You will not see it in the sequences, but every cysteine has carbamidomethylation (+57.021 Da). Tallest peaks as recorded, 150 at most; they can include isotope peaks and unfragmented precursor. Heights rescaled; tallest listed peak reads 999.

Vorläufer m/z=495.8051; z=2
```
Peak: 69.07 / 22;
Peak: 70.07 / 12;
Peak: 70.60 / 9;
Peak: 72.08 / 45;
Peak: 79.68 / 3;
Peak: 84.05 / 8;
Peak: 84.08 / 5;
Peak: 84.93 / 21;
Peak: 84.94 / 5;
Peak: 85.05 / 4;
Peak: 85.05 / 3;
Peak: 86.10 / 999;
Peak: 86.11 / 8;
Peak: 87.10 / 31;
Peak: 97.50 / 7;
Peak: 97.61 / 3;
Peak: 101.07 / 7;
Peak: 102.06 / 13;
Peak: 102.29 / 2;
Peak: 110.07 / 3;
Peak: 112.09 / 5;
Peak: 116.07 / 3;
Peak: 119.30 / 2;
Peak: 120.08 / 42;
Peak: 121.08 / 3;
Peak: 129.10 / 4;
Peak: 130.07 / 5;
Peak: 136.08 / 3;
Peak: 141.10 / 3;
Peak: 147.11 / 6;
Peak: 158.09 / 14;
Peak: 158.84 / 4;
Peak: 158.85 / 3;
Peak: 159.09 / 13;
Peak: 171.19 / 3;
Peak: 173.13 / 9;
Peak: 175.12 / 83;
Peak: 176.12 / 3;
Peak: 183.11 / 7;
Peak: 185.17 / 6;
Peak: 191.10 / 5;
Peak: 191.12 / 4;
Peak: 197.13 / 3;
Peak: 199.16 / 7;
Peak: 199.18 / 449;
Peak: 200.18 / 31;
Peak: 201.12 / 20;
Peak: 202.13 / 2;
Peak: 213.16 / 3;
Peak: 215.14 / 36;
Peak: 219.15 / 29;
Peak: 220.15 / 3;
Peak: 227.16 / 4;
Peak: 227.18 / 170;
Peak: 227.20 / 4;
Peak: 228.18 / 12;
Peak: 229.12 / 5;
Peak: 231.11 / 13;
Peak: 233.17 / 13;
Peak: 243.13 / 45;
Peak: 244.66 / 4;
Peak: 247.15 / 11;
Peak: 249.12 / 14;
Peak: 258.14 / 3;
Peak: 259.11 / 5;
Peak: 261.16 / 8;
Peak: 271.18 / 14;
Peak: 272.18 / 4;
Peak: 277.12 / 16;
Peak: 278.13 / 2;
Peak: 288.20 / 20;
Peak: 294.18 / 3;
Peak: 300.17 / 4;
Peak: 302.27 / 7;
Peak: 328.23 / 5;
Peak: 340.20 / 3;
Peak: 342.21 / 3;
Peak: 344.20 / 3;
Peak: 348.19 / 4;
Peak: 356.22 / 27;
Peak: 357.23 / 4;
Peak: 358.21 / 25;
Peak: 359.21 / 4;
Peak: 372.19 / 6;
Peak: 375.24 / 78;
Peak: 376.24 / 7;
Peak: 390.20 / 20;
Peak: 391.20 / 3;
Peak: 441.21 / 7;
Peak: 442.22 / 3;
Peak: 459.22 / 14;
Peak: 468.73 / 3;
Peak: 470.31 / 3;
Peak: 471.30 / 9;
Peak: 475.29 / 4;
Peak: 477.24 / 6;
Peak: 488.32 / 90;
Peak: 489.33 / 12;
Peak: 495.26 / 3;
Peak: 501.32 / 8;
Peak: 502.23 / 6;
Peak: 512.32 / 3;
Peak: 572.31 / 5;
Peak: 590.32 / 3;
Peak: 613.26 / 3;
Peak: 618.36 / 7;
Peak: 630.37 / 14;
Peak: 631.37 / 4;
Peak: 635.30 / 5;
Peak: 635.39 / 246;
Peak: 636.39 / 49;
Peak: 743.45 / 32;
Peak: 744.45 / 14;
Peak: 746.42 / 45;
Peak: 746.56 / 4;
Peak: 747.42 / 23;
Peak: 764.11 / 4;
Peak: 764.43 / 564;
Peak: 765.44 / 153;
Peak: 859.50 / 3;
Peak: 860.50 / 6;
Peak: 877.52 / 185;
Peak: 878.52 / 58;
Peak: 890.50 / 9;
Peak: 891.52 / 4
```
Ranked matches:
* ILEFLSLR | confident
Formula: C47H79N11O12
Calculated mass: 989.5910 Da
Precursor error: +4.7 ppm
Explained intensity: 88%
Measured neutral mass: 989.596 Da
Peak identities:
  84.05 imm(E-H2O)
  86.10 imm(L/I)
  87.10 imm(L/I) isotope
  102.06 imm(E)
  112.09 imm(R-NH3)
  120.08 imm(F)
  121.08 imm(F) isotope
  158.09 y1-NH3
  173.13 internal LS-CO
  175.12 y1
  176.12 y1 isotope
  183.11 internal LS-H2O
  199.18 a2
  200.18 a2 isotope
  201.12 internal LS
  202.13 internal LS isotope
  215.14 internal LE-CO
  227.18 b2
  228.18 b2 isotope
  233.17 internal FL-CO
  243.13 internal LE
  244.66 y4++
  249.12 internal EF-CO
  259.11 internal EF-H2O
  261.16 internal FL
  271.18 y2-NH3
  272.18 y2-NH3 isotope
  277.12 internal EF
  288.20 y2
  328.23 a3
  348.19 internal FLS
  356.22 b3
  357.23 y3-H2O
  358.21 y3-NH3
  359.21 y3-NH3 isotope
  372.19 internal LEF-H2O
  375.24 y3
  376.24 y3 isotope
  390.20 internal LEF
  391.20 internal LEF isotope
  470.31 y4-H2O
  471.30 y4-NH3
  477.24 internal EFLS
  488.32 y4
  489.33 y4 isotope
  618.36 y5-NH3
  635.39 y5
  636.39 y5 isotope
  746.42 y6-H2O
  764.43 y6
  765.44 y6 isotope
  859.50 y7-H2O
  860.50 y7-NH3
  877.52 y7
  878.52 y7 isotope

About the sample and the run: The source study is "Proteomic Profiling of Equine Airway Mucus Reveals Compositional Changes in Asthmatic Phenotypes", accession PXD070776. Taxon: Equus caballus. The study asks how the protein composition of airway mucus changes in equine asthma. Mucus was isolated from bronchoalveolar lavage fluid of healthy horses and of horses with mild to moderate or severe asthma, mostly in technical triplicate, and quantified by label-free proteomics. Recorded for this sample: material: airway mucus from bronchoalveolar lavage fluid; extract: Alcian Blue precipitated mucus pellet, FASP tryptic digest. Protease: trypsin. Acquisition: HCD on Q Exactive HF.